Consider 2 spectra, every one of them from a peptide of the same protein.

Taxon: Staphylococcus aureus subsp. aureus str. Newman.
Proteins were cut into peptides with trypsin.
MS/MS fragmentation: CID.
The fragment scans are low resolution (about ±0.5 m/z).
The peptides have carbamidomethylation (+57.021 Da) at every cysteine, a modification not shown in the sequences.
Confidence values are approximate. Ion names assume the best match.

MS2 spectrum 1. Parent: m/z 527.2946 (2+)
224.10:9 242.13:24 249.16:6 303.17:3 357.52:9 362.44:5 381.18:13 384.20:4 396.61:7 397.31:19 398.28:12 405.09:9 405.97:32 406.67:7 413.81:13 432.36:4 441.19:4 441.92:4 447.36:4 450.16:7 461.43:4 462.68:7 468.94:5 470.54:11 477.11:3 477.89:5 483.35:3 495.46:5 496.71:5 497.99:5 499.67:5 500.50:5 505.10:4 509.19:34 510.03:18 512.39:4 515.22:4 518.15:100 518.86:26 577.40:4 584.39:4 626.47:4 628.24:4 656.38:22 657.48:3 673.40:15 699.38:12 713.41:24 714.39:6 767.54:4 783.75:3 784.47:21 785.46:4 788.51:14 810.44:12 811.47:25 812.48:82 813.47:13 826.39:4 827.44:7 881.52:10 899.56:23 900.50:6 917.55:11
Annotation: {"224.10": "y2-H2O", "242.13": "y2", "249.16": "b2-NH3", "381.18": "b3", "398.28": "y4", "477.89": "y8++", "518.15": "precursor-H2O++", "656.38": "b5", "657.48": "b5 M+1", "673.40": "y6", "713.41": "b6", "714.39": "b6 M+1", "784.47": "a7", "788.51": "y7", "812.48": "b7", "813.47": "b7 M+1", "881.52": "b8-H2O", "899.56": "b8", "900.50": "b8 M+1"}
Proposed peptide: VR[Label:13C(6)15N(4)]DFQGVSK[Label:13C(6)15N(2)]
Confidence: high

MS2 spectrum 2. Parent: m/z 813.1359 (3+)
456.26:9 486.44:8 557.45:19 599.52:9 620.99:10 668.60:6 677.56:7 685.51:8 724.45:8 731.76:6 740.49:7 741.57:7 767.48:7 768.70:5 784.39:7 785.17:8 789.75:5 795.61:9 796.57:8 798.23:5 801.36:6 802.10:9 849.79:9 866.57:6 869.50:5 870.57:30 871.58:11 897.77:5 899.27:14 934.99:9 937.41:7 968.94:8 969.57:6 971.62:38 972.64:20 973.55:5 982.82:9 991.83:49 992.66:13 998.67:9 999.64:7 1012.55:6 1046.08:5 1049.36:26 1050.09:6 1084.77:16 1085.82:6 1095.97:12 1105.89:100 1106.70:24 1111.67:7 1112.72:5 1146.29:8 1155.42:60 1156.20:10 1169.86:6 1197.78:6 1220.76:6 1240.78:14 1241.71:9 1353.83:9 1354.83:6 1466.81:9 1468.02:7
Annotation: {"456.26": "b4", "486.44": "y9++", "557.45": "y5", "599.52": "y11++", "620.99": "b11++", "677.56": "b12++", "685.51": "y6", "740.49": "b7", "785.17": "y14++", "795.61": "y7-H2O", "849.79": "y15++", "869.50": "b8", "870.57": "y8", "871.58": "y8 M+1", "899.27": "y16++", "934.99": "y17++", "971.62": "y9", "972.64": "y9 M+1", "982.82": "y18-H2O++", "991.83": "y18++", "998.67": "b9", "999.64": "b9 M+1", "1046.08": "b19++", "1049.36": "y19++", "1084.77": "y10", "1085.82": "y10 M+1", "1095.97": "b20++", "1105.89": "y20++", "1111.67": "b10", "1112.72": "b10 M+1", "1155.42": "y21++", "1197.78": "y11", "1240.78": "b11", "1241.71": "b11 M+1", "1353.83": "b12", "1354.83": "b12 M+1", "1466.81": "b13"}
Proposed peptide: KVLDNAVEELELITGQKPLVTK
Confidence: high

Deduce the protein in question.
Large ribosomal subunit protein uL5 (rplE, A6QJ80).

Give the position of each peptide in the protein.
KVLDNAVEELELITGQKPLVTK (48-69), VRDFQGVSK (111-119).

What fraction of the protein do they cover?
Sequence coverage is 17% (31 of 179 residues).